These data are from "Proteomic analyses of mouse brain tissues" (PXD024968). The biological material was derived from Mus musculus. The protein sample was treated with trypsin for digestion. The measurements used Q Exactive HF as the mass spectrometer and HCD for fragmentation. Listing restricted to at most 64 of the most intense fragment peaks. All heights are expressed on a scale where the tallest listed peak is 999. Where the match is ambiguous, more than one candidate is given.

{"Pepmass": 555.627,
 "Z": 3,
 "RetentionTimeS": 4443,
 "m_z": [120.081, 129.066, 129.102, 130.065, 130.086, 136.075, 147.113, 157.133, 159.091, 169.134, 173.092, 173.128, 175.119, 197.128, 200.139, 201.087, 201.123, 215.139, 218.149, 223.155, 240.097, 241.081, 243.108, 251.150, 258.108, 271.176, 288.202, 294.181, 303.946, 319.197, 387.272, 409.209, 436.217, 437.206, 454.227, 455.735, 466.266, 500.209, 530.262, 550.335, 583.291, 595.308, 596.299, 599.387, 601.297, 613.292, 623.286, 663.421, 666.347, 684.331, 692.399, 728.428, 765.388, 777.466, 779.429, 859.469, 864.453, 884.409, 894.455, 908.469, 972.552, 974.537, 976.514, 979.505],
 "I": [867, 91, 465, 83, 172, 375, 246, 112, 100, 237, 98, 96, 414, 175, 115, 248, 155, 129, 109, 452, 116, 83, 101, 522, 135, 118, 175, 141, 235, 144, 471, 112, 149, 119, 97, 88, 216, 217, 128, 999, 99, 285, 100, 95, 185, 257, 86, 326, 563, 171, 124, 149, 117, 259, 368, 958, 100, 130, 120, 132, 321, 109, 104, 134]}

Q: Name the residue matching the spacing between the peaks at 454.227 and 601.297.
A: Observed 147.070, residue mass 147.068, matched to phenylalanine (F).

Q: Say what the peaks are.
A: 550.335 y4, 120.081 F immonium, 387.272 y3, 175.119 y1, 136.075 Y immonium, 663.421 y5, 777.466 y6, 601.297 b5, 288.202 y2, 436.217 b4-18, 258.108 b2, 530.262 int PVFAD, 437.206 b4-17, 271.176 y2-17, 240.097 b2-18, 976.514 y8-17, 583.291 b5-18, 454.227 b4, 241.081 b2-17

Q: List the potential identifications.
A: QEPVFADTNLYVLR
Probability correct: 99%
Next best: none

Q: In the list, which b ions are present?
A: b2, b4 and b5.

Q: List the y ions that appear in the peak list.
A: y1, y2, y3, y4, y5 and y6.

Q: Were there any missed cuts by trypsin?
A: No, none.